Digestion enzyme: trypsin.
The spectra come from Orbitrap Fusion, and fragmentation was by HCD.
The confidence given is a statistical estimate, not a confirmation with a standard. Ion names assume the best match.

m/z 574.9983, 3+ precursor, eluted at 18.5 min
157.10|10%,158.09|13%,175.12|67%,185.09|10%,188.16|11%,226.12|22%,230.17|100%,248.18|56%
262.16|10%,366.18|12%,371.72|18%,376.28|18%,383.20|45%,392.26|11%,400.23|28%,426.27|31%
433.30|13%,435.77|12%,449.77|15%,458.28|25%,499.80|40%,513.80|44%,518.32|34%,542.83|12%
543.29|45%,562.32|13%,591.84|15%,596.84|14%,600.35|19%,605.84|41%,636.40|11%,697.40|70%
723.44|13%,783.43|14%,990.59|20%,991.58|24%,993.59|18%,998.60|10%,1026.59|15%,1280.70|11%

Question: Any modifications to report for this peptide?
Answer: Yes, this peptide carries a TMT 6/10/11-plex tag on the N-terminus.

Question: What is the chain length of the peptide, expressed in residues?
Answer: The peptide is 14 residues long.

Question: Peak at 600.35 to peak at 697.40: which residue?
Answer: Gap: 97.05 | Match: proline (P) | Residue mass: 97.05

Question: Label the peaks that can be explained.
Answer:
- 175.12: y1+ +R
- 400.23: y3+ +PQ
- 600.35: y5+ +SL
- 697.40: y6+ +P
- 1280.70: y12+
- 449.77: b7++
- 1026.59: b8+ +Q
- 513.80: b8++
- 562.32: b9++ +P
- 605.84: b10++ +S
- 158.09: y1-NH3+
- 383.20: y3-NH3+
- 426.27: b2-NH3+
- 262.16: b3-NH3++
- 636.40: b4-NH3+
- 723.44: b5-NH3+
- 596.84: b10-H2O++
- 998.60: a8+
- 157.10: internal-PS-CO
- 185.09: internal-PS
- 226.12: internal-QP
- 230.17: cleaved tag

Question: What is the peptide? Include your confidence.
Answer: (tmt)-GRPLSASQPSLPQR (confidence 99%)